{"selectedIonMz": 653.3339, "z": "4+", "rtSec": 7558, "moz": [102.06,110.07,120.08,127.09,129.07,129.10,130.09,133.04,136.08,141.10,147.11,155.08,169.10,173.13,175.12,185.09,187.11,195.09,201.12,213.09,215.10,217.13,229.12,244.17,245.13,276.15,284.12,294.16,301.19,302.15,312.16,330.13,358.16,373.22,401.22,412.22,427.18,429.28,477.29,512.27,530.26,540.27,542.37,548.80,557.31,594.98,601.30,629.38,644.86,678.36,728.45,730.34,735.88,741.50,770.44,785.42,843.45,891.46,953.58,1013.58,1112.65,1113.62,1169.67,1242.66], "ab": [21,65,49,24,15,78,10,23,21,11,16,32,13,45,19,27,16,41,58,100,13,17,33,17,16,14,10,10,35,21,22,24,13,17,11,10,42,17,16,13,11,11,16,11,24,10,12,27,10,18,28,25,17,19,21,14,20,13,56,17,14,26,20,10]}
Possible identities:
#1 GPFVEAEVPDVDLEC(+57.02)PDAKLKGPK	very high, 99%
Modified residues: carbamidomethylation on C15 | Chemical formula: C116H184N28O38S | Mass error: +0.7 ppm | Intensity explained: 51% | Cleavages seen: 19 of 23 | Organism: Homo sapiens | Residues the ladder does not order: G1-P2, P9-D10, P16-D17, A18-K19
Fragment assignments: y(1) at 147.11, y(2) at 244.17, y(3) at 301.19, y(4) at 429.28, y(5) at 542.37, y(7) at 741.50, y(9) at 953.58, y(9)²⁺ at 477.29, y(10)²⁺ at 557.31, y(11) at 1242.66, y(12)²⁺ at 678.36, y(13)²⁺ at 735.88, y(14)²⁺ at 785.42, y(16)²⁺ at 891.46, b(2) at 155.08, b(3) at 302.15, b(4) at 401.22, b(5) at 530.26, b(6) at 601.30, b(7) at 730.34, y(1)-H2O at 129.10, y(1)-NH3 at 130.09, y(10)-NH3²⁺ at 548.80, a(2) at 127.09, a(4) at 373.22, int(PDA) at 284.12, int(VPD) at 312.16, int(EAE) at 330.13, int(DLE) at 358.16, int(PDAK) at 412.22, int(PDVD) at 427.18, int(PDVDL) at 540.27, imm E at 102.06, imm F at 120.08, imm C(cam) at 133.04

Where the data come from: Species sampled: Homo sapiens. Recorded for this sample: material: peripheral blood mononuclear cells; treatment: inflammatory stimulation plus dexamethasone; extract: nuclear proteins; method: Q Exactive LC-MS/MS. The proteins had been digested by trypsin. Fragmentation technique: HCD.